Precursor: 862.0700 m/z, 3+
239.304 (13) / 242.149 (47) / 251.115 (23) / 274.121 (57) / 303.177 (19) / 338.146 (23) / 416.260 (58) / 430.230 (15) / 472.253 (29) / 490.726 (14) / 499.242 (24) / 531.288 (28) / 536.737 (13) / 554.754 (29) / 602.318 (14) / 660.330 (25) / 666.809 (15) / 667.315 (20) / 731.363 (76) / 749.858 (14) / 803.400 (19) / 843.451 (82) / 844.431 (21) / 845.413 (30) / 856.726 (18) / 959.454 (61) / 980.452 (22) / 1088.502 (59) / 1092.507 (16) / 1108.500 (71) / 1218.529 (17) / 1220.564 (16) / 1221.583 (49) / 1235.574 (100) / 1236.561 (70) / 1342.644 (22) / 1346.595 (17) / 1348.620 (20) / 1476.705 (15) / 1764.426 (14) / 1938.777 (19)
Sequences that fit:
#1 GTQ[+0.9840]LHEANQQLQFENNAEDLQR - 0.95
Modified residues: deamidation on Q3
Chemical formula: C107H166N34O41
Monoisotopic mass: 2583.1950 Da
Matched intensity: 62%
Taxon: Homo sapiens
Precursor neutral mass: 2583.188 Da
Peak assignments: 303.18 [y2], 416.26 [y3], 531.29 [y4], 660.33 [y5], 731.36 [y6], 845.41 [y7], 959.45 [y8], 1088.50 [y9], 1235.57 [y10], 1476.71 [y12], 1092.51 [y18++], 980.45 [b9], 490.73 [b9++], 1108.50 [b10], 554.75 [b10++], 1221.58 [b11], 1218.53 [y10-NH3], 1346.60 [y11-NH3], 666.81 [b12-NH3++], 242.15 [int(QL)], 338.15 [int(HEA)], 667.32 [b12-NH3++ M+1]

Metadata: Source species: Homo sapiens. Conditions of this sample: material: cord blood-derived erythroid cells; fraction: SCX fraction 2; method: Q Exactive, label-free. Proteolysis was carried out with trypsin. Peptides were fragmented with HCD.